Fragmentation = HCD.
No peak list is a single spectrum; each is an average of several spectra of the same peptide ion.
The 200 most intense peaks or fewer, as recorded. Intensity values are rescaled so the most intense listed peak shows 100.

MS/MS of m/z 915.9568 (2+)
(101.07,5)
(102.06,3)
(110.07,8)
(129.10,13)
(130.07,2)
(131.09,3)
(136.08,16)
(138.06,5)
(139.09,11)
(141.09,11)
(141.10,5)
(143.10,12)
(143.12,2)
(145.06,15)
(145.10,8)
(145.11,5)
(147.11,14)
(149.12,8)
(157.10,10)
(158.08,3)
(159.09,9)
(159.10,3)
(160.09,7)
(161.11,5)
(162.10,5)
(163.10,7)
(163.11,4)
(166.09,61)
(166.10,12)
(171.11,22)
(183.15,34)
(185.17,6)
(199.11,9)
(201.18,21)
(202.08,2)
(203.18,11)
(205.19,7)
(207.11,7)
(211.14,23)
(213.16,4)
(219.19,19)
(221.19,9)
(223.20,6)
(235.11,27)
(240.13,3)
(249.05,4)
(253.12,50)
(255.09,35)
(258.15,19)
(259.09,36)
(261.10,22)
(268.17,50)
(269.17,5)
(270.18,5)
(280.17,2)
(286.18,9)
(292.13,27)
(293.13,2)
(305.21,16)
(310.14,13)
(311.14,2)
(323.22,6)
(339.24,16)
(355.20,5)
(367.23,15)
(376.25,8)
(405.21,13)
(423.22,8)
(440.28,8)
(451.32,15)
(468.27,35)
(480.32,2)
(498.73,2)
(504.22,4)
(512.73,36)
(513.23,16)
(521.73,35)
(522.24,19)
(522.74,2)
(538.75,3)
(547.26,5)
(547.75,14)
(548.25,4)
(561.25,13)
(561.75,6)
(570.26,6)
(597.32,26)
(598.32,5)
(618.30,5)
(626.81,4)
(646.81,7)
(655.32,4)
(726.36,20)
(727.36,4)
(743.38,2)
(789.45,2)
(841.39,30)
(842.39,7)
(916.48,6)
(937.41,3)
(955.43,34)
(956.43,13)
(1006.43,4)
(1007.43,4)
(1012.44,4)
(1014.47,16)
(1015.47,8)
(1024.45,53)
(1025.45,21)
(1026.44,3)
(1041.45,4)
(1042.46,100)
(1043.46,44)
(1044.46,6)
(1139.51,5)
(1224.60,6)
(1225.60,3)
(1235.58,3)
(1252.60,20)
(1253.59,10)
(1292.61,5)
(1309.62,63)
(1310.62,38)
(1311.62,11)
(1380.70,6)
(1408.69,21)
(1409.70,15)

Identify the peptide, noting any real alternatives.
{"(+304.21)-YEEDNSPLGVIGSF": "99%"}

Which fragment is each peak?
imm E (102.06), int. GV-28 (129.10), imm Y (136.08), int. LG-28 (143.12), int. GS (145.06), int. GV (157.10), y1 (166.09), int. LG (171.11), int. PL-28 (183.15), int. VI-28 (185.17), int. NS (202.08), int. PL (211.14), int. VI (213.16), y2-18 (235.11), int. IGS-18 (240.13), y2 (253.12), int. IGS (258.15), int. EE (259.09), int. PLG (268.17), int. PLG isotope (269.17), int. LGV (270.18), y3-18 (292.13), y3-18 isotope (293.13), whole tag (305.21), y3 (310.14), y3 isotope (311.14), int. SPLG (355.20), int. PLGV (367.23), y4-18 (405.21), y4 (423.22), a1 (440.28), b1 (468.27), int. PLGVI (480.32), b2 (597.32), b2 isotope (598.32), b3 (726.36), b3 isotope (727.36), y8 (789.45), b4 (841.39), b4 isotope (842.39), b5 (955.43), b5 isotope (956.43), a6 (1014.47), a6 isotope (1015.47), b6-18 (1024.45), b6-18 isotope (1025.45), b6-18 2nd isotope (1026.44), b6 (1042.46), b6 isotope (1043.46), b6 2nd isotope (1044.46), b7 (1139.51), a8 (1224.60), a8 isotope (1225.60), b8-17 (1235.58), b8 (1252.60), b8 isotope (1253.59), b9-17 (1292.61), b9 (1309.62), b9 isotope (1310.62), b9 2nd isotope (1311.62), a10 (1380.70), b10 (1408.69), b10 isotope (1409.70)

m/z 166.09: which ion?
The signal at m/z 166.09 is annotated y1: the last residue (F), charge 1+.

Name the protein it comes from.
Outer membrane protein X (ompX, P0A917), residues 53 to 66.